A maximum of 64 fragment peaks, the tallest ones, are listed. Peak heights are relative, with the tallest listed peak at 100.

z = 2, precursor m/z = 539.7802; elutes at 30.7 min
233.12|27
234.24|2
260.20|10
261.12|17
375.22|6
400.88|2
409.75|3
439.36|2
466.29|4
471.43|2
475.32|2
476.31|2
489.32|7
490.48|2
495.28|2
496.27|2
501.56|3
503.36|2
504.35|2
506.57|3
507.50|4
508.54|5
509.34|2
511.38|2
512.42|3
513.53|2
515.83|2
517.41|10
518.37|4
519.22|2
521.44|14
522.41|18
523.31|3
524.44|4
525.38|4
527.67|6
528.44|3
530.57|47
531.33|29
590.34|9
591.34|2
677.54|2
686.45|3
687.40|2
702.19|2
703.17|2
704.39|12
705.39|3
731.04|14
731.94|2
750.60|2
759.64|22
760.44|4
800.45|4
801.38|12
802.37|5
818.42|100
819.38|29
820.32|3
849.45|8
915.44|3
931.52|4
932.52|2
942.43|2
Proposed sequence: FINNTNDLK (prob. 0.99)
Mods: none | Elemental formula: C47H75N13O16 | Calculated mass: 1077.5455 Da | Cleavages seen: 4 of 8 | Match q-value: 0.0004 | Source protein: Glycoside hydrolase 123 catalytic domain-containing protein (CD630_25470, Q182N4) | Residues: 321-329 | Organism: Clostridioides difficile | Neutral mass: 1077.546 Da | Order not shown by the fragments: N3-D7
Peak assignments:
233.12|27 "a2"
234.24|2 "?"
260.20|10 "y2"
261.12|17 "b2"
375.22|6 "?"
400.88|2 "?"
409.75|3 "y7++"
439.36|2 "?"
466.29|4 "y8++"
471.43|2 "?"
475.32|2 "?"
476.31|2 "?"
489.32|7 "?"
490.48|2 "?"
495.28|2 "?"
496.27|2 "?"
501.56|3 "?"
503.36|2 "?"
504.35|2 "?"
506.57|3 "?"
507.50|4 "?"
508.54|5 "?"
509.34|2 "?"
511.38|2 "?"
512.42|3 "?"
513.53|2 "?"
515.83|2 "?"
517.41|10 "?"
518.37|4 "?"
519.22|2 "?"
521.44|14 "?"
522.41|18 "?"
523.31|3 "?"
524.44|4 "?"
525.38|4 "?"
527.67|6 "?"
528.44|3 "?"
530.57|47 "parent-H2O++"
531.33|29 "?"
590.34|9 "y5 or b5"
591.34|2 "?"
677.54|2 "?"
686.45|3 "?"
687.40|2 "?"
702.19|2 "?"
703.17|2 "?"
704.39|12 "y6 or b6"
705.39|3 "?"
731.04|14 "?"
731.94|2 "?"
750.60|2 "?"
759.64|22 "?"
760.44|4 "?"
800.45|4 "y7-H2O"
801.38|12 "b7-H2O or y7-NH3"
802.37|5 "?"
818.42|100 "y7"
819.38|29 "?"
820.32|3 "?"
849.45|8 "?"
915.44|3 "b8-NH3"
931.52|4 "y8"
932.52|2 "b8"
942.43|2 "?"

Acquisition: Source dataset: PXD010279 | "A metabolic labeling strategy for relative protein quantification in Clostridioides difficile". The material is from Clostridioides difficile 630. Experimental condition: strain: 630Δerm; material: cells; extract: cytosolic protein fraction; medium: brain heart infusion (BHI) complex medium; time: early stationary phase; internal standard: 15N-labelled cells grown on 15N-CDCM. Protease: trypsin. Note that the data were acquired on LTQ Orbitrap Velos with CID fragmentation. MS2 resolution: low (0.5 m/z tolerance).